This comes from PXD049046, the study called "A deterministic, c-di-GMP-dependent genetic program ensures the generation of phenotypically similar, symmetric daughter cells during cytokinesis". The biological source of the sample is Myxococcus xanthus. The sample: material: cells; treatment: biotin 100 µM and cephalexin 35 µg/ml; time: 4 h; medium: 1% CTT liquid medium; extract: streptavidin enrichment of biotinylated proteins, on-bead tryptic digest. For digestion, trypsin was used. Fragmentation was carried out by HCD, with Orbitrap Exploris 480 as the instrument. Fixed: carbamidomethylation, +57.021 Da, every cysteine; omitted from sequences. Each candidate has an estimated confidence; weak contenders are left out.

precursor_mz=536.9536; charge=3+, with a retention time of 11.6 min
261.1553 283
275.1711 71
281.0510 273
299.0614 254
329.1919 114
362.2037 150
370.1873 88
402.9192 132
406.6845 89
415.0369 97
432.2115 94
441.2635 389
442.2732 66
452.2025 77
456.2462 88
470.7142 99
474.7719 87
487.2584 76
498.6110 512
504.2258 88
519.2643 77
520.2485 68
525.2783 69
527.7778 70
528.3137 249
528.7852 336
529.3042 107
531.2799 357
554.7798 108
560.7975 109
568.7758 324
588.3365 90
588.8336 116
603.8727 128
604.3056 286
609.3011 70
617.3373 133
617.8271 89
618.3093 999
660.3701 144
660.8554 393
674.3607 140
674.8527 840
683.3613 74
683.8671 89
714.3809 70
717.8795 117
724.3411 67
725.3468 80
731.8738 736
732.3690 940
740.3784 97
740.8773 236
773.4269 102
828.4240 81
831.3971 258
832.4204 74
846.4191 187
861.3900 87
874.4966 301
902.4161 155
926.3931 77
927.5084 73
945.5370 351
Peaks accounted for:
y2	261.1553
y10^2+	603.8727
y11^3+	441.2635
y13^3+	498.6110
b7^2+	406.6845
b8^2+	470.7142
b10^2+	568.7758
b11^2+	618.3093
b12^2+	674.8527
b13^2+	731.8738
b11-18^2+	609.3011
parent-17^3+	531.2799
b13^2+ isotope	732.3690
Candidate: DGDDRPRQPVVINK [99%]
PTMs: none
Calculated monoisotopic mass: 1607.8380 Da
Precursor error: +0.6 ppm
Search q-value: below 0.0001
Precursor neutral mass: 1607.839 Da
Residues the ladder does not order: G2-D3, R5-R7, P9-V10
Probable co-eluting peptide: KATLNAISAGK, charge 2, m/z 537.32; its peaks: y3 275.1711, y4 362.2037, b5 528.3137, y7 660.3701, y9 874.4966, y10 945.5370